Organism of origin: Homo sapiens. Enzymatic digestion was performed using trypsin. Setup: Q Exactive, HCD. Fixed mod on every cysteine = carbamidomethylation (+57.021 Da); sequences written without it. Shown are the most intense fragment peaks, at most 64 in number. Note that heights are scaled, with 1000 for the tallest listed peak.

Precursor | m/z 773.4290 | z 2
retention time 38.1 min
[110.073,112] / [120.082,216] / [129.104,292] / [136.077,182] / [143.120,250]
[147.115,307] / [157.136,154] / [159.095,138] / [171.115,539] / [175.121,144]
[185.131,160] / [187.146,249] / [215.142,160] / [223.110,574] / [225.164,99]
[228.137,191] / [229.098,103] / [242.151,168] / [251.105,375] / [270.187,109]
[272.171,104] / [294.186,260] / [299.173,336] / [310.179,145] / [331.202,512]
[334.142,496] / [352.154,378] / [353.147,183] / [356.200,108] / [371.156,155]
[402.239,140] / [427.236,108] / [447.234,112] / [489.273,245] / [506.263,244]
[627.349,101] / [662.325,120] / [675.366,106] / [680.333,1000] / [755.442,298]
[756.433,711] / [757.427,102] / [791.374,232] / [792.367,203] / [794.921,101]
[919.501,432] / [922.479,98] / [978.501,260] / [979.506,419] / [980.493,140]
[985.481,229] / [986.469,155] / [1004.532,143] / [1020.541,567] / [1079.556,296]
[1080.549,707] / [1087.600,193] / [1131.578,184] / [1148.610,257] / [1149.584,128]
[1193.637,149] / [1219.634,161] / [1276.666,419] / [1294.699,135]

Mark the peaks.
147.115 y1 | 331.202 y3 | 402.239 y4 | 489.273 y5 | 675.366 y7 | 919.501 y9 | 1020.541 y10 | 1148.610 y11 | 1219.634 y12 | 1276.666 y13 | 171.115 b2 | 270.187 b3 | 627.349 b7 | 129.104 y1-H2O | 1131.578 y11-NH3 | 1294.699 b14-H2O | 143.120 a2 | 228.137 int AVG | 299.173 int AVGA | 120.082 immonium F

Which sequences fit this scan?
- VAVGAQTFPSVSAPSK [99%]